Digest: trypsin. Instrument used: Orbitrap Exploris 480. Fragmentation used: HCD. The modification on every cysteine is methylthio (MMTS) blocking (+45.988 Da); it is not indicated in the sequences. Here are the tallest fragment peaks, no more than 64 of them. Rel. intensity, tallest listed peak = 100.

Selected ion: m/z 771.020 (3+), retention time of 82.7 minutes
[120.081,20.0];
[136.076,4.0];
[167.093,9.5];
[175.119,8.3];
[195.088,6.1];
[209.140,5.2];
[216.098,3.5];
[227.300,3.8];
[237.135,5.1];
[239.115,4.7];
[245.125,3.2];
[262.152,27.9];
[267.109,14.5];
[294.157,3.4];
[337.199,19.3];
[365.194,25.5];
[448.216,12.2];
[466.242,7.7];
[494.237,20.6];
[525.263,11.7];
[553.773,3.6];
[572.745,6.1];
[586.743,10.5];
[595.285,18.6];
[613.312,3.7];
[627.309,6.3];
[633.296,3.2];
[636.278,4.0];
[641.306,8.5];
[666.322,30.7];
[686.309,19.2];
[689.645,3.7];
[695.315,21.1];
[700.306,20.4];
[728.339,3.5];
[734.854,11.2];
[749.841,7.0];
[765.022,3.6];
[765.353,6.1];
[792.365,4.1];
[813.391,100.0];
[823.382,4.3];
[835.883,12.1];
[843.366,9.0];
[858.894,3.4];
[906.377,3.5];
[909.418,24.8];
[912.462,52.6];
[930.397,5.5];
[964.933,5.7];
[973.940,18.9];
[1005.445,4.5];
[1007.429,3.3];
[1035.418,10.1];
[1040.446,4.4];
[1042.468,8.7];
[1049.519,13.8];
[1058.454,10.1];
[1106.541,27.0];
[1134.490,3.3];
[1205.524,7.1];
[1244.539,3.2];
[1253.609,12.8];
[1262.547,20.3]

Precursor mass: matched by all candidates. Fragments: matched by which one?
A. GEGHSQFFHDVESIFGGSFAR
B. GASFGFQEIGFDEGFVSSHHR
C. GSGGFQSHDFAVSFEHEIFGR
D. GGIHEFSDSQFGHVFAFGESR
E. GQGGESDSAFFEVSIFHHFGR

D = GGIHEFSDSQFGHVFAFGESR. Matches among the b and y ions: 1 for A, 3 for B, 2 for C, 32 for D and 2 for E.

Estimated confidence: confident
Fragment annotation: 120.081 = immonium F; 167.093 = GH-CO internal; 175.119 = y_1; 195.088 = GH internal; 209.140 = HV-CO internal; 216.098 = y_4-NH3^2; 237.135 = HV internal; 239.115 = HE-CO internal; 245.125 = y_2-NH3; 262.152 = y_2; 267.109 = HE internal; 294.157 = GHV internal; 337.199 = a_4; 365.194 = b_4; 448.216 = y_4; 466.242 = a_5; 494.237 = b_5; 525.263 = y_9^2; 553.773 = y_10^2; 595.285 = y_5; 613.312 = a_6; 627.309 = y_11^2; 641.306 = b_6; 666.322 = y_6; 695.315 = y_18^3; 700.306 = b_13^2; 728.339 = b_7; 734.854 = y_13^2; 749.841 = b_14^2; 765.022 = p-H2O^3; 765.353 = p-NH3^3; 792.365 = y_14^2; 813.391 = y_7; 823.382 = b_15^2; 835.883 = y_15^2; 843.366 = b_8; 858.894 = b_16^2; 909.418 = y_16^2; 912.462 = y_8; 930.397 = b_9; 964.933 = y_17-H2O^2; 973.940 = y_17^2; 1040.446 = b_10-H2O; 1042.468 = y_18^2; 1049.519 = y_9; 1058.454 = b_10; 1106.541 = y_10; 1205.524 = b_11; 1244.539 = b_12-H2O; 1253.609 = y_11; 1262.547 = b_12